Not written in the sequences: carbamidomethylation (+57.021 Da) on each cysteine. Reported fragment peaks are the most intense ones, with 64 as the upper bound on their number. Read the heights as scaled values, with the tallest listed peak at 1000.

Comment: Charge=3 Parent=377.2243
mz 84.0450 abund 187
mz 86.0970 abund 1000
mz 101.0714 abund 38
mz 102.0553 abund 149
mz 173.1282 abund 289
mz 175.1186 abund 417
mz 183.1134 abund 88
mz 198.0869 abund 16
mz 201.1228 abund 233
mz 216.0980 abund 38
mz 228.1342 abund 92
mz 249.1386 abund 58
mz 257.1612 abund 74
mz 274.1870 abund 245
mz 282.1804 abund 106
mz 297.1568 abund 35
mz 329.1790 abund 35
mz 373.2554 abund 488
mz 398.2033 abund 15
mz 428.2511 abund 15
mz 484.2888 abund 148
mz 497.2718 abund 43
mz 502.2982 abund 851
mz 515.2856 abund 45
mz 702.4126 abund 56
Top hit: VTVQSLEVVR [99%]
Modifications: none; Theoretical neutral mass: 1128.6503 Da; Intensity explained: 98%; Bonds covered: 7 of 9; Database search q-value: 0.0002; Source protein: Large ribosomal subunit protein uL3 (rplC, Q88QN5); Protein positions: 170-179; Taxon: Pseudomonas putida; Order not fixed by the main ion series: V1-T2, V3-Q4
Ion assignments:
imm. E-H2O	84.0450
imm. L/I	86.0970
imm. Q	101.0714
imm. E	102.0553
a2	173.1282
y1	175.1186
b2-H2O	183.1134
int QS-H2O	198.0869
b2	201.1228
int QS	216.0980
int VQ	228.1342
y2-NH3	257.1612
y2	274.1870
b3-H2O	282.1804
int TVQ	329.1790
y3	373.2554
b4	428.2511
y4-H2O	484.2888
b5-H2O	497.2718
y4	502.2982
b5	515.2856
y6	702.4126

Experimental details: Sampled organism(s): Pseudomonas putida KT2440. Sample conditions: strain: PaW85 (KT2440 isogenic); material: whole cells; genotype: wild type; medium: M9 glucose + casamino acids; time: mid-log phase. The enzyme used for digestion was trypsin. Spectra were acquired on LTQ Orbitrap XL.